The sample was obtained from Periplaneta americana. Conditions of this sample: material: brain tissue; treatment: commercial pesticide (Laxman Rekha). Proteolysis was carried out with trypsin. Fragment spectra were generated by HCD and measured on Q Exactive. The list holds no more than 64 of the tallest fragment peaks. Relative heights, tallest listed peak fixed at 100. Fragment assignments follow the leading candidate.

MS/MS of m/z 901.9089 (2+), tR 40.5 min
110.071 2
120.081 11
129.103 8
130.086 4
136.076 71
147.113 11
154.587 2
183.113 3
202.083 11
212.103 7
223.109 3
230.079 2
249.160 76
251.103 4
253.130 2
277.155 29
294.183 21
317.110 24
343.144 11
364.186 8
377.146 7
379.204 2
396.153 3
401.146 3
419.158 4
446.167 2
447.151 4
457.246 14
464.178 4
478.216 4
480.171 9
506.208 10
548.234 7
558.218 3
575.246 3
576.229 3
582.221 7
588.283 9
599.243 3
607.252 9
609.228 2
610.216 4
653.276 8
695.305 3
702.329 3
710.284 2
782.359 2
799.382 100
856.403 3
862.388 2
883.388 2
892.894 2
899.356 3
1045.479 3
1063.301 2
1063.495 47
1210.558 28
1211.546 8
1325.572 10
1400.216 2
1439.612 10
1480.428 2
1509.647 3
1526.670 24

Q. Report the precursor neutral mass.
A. Take the m/z, subtract 1.00728, multiply what remains by 2, and you get 1801.803 Da.

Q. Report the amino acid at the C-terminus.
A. It is lysine (K).

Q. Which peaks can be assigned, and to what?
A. 147.113 [y1 +K], 294.183 [y2 +F], 457.246 [y3 +Y], 588.283 [y4 +M], 702.329 [y5 +N], 799.382 [y6 +P], 1063.495 [y8 +YT], 1210.558 [y9 +F], 1325.572 [y10 +D], 1439.612 [y11 +N], 1526.670 [y12 +S], 277.155 [b2 +IY], 364.186 [b3 +S], 1509.647 [b12], 129.103 [y1-H2O], 130.086 [y1-NH3], 782.359 [y6-NH3], 1045.479 [y8-H2O], 575.246 [b5-H2O], 576.229 [b5-NH3], 249.160 [a2], 892.894 [prec-H2O^2], 202.083 [internal-SN], 212.103 [internal-PN], 223.109 [internal-YS-CO], 230.079 [internal-ND], 251.103 [internal-YS], 317.110 [internal-SND], 343.144 [internal-PNM], 377.146 [internal-NDF], 464.178 [internal-SNDF], 480.171 [internal-YSND], 506.208 [internal-PNMY], 653.276 [internal-PNMYF], 120.081 [Imm-F], 136.076 [Imm-Y]

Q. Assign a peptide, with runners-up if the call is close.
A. IYSNDFYTPNMYFK
Reliability: near certain

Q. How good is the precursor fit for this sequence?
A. Expected m/z 901.9084; deviation +0.6 ppm.

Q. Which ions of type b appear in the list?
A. b2, b3 and b12.